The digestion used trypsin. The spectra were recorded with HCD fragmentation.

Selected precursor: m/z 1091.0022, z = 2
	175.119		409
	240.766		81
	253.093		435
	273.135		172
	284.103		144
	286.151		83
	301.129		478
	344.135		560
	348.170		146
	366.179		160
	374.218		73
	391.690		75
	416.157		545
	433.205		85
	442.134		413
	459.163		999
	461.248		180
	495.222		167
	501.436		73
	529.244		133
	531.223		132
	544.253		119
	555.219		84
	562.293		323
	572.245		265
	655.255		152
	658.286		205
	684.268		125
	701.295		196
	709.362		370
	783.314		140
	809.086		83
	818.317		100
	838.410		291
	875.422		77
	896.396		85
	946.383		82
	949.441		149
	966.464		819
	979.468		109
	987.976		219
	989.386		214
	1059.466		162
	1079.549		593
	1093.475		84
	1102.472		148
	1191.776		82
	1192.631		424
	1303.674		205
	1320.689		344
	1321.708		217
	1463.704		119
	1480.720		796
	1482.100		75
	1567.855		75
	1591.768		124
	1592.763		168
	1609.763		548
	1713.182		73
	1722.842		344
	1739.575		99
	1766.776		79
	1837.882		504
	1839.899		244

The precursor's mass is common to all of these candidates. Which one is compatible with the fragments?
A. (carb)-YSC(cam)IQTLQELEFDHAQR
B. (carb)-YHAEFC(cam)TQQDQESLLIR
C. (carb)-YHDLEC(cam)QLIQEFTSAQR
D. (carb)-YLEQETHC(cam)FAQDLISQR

The answer is C. Series b and y, matched ions: 3 for A, 4 for B, 21 for C and 4 for D.

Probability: 0.99
Peak assignments: y1 (175.12), y3 (374.22), y4 (461.25), y5 (562.29), y6 (709.36), y7 (838.41), y8 (966.46), y9 (1079.55), y10 (1192.63), y11 (1320.69), y12 (1480.72), y13 (1609.76), y14 (1722.84), y15 (1837.88), y16²⁺ (987.98), b2 (344.14), b3 (459.16), b4 (572.25), b5 (701.30), b7 (989.39), b8 (1102.47), y2-NH3 (286.15), y8-NH3 (949.44), y11-NH3 (1303.67), y12-NH3 (1463.70), y13-H2O (1591.77), y16-NH3²⁺ (979.47), a4 (544.25), int HD (253.09), int HDL (366.18), int HDLE (495.22), int LEC(cam)Q (531.22), y13-H2O 13C (1592.76)